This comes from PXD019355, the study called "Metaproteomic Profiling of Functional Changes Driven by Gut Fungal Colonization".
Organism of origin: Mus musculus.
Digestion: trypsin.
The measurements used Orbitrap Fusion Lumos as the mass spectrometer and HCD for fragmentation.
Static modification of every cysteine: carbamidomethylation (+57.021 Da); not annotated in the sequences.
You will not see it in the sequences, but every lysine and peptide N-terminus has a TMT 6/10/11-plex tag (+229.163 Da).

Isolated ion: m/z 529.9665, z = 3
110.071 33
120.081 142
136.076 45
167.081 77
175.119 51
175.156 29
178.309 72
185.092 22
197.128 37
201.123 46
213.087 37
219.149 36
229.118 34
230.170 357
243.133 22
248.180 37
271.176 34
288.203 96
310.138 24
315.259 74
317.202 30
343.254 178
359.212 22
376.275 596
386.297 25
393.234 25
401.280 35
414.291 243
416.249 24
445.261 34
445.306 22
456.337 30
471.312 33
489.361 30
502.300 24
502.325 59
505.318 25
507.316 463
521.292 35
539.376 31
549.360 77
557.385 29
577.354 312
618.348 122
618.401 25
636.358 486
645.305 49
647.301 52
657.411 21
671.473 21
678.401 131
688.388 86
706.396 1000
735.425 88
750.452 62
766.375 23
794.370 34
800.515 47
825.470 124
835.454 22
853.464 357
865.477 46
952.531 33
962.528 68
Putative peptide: IAYEFVEMK
Certainty: 0.99
Competing matches: none close
PTMs: only the fixed ones | Elemental formula: C69[13C]8H120N12[15N]2O19S | Calculated monoisotopic mass: 1586.8784 Da | Precursor error: -0.5 ppm | Intensity explained: 77% | Bond coverage: 8 of 8 | From protein: Adenosine deaminase (Ada, P03958) | Location: 82-90 | Neutral mass: 1586.878 Da | Residues whose order the peaks leave open: none
Fragment matches: b4 at 706.396; y1 at 376.275; y3 at 636.358; y2 at 507.316; b5 at 853.464; tag ion at 230.170; b3 at 577.354; b2 at 414.291; b1 at 343.254; imm. F at 120.081; a4 at 678.401; a5 at 825.470; y3-H2O at 618.348; y4 at 735.425; b4-H2O at 688.388; a3 at 549.360; a1 at 315.259; internal VE-CO at 201.123; imm. Y at 136.076; internal VE at 229.118; b6 at 952.531; a2 at 386.297; y4-H2O 2+ at 359.212; b5-H2O at 835.454